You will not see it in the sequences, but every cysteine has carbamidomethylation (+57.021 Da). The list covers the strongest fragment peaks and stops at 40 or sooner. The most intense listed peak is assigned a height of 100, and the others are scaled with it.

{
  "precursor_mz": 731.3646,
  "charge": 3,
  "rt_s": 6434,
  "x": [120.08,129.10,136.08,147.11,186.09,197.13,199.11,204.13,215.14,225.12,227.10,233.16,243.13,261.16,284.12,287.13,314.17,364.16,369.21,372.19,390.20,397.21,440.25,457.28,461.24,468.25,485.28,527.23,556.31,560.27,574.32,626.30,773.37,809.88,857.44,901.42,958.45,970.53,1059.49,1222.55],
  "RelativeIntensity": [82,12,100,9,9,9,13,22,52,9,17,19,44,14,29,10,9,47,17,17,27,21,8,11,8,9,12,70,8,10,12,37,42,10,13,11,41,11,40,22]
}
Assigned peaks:
mz,ion
147.11,y1
204.13,y2
364.16,y3
527.23,y4
626.30,y5
773.37,y6
901.42,y7
958.45,y8
1059.49,y9
1222.55,y10
809.88,y14++
243.13,b2
390.20,b3
574.32,b5
857.44,b8
970.53,b9
129.10,y1-H2O
225.12,b2-H2O
372.19,b3-H2O
485.28,b4-H2O
556.31,b5-H2O
215.14,a2
186.09,internal GQ
199.11,internal PE-CO
227.10,internal PE
233.16,internal LF-CO
261.16,internal LF
284.12,internal PEG
287.13,internal TGQ
397.21,internal PEGL
560.27,internal PEGLY
120.08,Imm-F
136.08,Imm-Y
Potential peptides:
  ELFIAPEGLYTGQFVYCGK (prob. 0.99)
Modified residues: only the fixed ones; Molecular formula: C103H150N22O29S; Theoretical neutral mass: 2191.0660 Da; Precursor error: +2.7 ppm; Backbone bonds with an ion: 14 of 18; Source protein: Large ribosomal subunit protein uL2 (LOC113492691, A0A7E5VCT2); Position in protein: 74-92; Organism: Trichoplusia ni; Observed mass: 2191.072 Da

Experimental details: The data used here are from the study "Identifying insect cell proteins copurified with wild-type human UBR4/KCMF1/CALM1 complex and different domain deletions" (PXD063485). This sample is of Trichoplusia ni origin. Complexes overexpressed in High Five cells, purified by HisTrap and size-exclusion chromatography; in-solution urea denaturation, DTT/IAA, digestion with trypsin, LysC or AspN (semi-specific N-terminal search); Orbitrap Exploris 480. Experimental condition: strain: High Five cells; material: purified recombinant human UBR4/KCMF1/CALM1 complex with copurified insect proteins; extract: HisTrap affinity and size-exclusion purification. Protease used: trypsin. For these measurements the instrument was Orbitrap Exploris 480 and fragmentation was done by HCD.